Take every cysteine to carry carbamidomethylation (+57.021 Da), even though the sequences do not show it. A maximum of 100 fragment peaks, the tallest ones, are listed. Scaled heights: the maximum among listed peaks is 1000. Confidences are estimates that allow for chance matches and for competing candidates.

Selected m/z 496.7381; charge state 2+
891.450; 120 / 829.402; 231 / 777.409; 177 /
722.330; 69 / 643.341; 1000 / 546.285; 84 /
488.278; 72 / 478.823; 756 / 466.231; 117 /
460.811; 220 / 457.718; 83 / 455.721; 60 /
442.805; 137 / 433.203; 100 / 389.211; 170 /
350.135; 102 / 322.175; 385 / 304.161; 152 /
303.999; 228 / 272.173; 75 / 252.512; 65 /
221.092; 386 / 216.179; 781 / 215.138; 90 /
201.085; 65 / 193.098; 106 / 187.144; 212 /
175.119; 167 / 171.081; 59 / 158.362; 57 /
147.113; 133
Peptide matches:
  YGEPIEER (99%)
Elemental formula: C43H65N11O16
Calculated monoisotopic mass: 991.4611 Da
Matched intensity: 42%
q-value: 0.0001
Measured neutral mass: 991.462 Da
Annotated peaks: 643.34 y5; 221.09 b2; 322.18 y5++; 829.40 y7; 175.12 y1; 304.16 y2; 193.10 a2; 350.14 b3; 433.20 y3; 546.29 y4

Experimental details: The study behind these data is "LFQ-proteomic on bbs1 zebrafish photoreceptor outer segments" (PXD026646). The sample under study is from Danio rerio. Sample conditions: material: photoreceptor outer segments (retina); genotype: bbs1 knockout; time: adult, 5 months; extract: sucrose gradient enriched outer segments. Digestion enzyme: trypsin. Note that the data were acquired on Q Exactive HF with HCD fragmentation.